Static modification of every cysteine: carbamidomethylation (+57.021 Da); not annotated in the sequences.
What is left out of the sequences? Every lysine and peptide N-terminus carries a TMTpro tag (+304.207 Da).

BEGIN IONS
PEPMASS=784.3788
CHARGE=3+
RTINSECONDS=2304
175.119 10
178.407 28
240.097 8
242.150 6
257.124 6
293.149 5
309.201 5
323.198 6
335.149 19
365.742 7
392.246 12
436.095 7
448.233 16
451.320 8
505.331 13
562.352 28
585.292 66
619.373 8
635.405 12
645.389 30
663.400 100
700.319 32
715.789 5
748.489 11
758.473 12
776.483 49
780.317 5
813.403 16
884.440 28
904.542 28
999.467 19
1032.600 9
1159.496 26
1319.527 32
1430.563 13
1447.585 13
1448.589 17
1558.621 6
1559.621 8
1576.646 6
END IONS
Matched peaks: 175.119 is y1+; 335.149 is y2+; 448.233 is y3+; 585.292 is y4+; 293.149 is y4++; 700.319 is y5+; 813.403 is y6+; 884.440 is y7+; 999.467 is y8+; 1159.496 is y9+; 1319.527 is y10+; 1447.585 is y11+; 392.246 is b1+; 505.331 is b2+; 562.352 is b3+; 663.400 is b4+; 776.483 is b5+; 904.542 is b6+; 1032.600 is b7+; 1430.563 is y11-NH3+; 715.789 is y11-NH3++; 1558.621 is y12-NH3+; 645.389 is b4-H2O+; 758.473 is b5-H2O+; 635.405 is a4+; 748.489 is a5+; 242.150 is int IQ; 257.124 is int QQ; 436.095 is int CCD; 1448.589 is y11+ M+1; 1559.621 is y12-NH3+ M+1
Proposed sequence: SLGTIQQCCDAIDHLCR 99%
Precursor mass error: -0.3 ppm; Bond coverage: 16 of 16; Source protein: DNA-dependent protein kinase catalytic subunit (PRKDC, P78527); Location: 1120-1136; Precursor neutral mass: 2350.115 Da; Order not shown by the fragments: none

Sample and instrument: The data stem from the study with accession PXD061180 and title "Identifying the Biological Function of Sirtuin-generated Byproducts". The biological material was derived from Homo sapiens. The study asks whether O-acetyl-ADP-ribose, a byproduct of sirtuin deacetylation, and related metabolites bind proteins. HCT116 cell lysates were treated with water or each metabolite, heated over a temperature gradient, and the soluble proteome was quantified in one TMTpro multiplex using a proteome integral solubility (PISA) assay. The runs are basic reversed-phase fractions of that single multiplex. Conditions of this sample: strain: HCT116; material: cell lysate; extract: soluble fraction after 48-58 °C heat gradient; multiplexed treatments: water control, O-acetyl-ADP-ribose, ADP-ribose, nicotinamide, NAD, AMP (1 mM each). Protease: trypsin. The peptide ions were fragmented by HCD; the mass spectrometer was Orbitrap Fusion Lumos.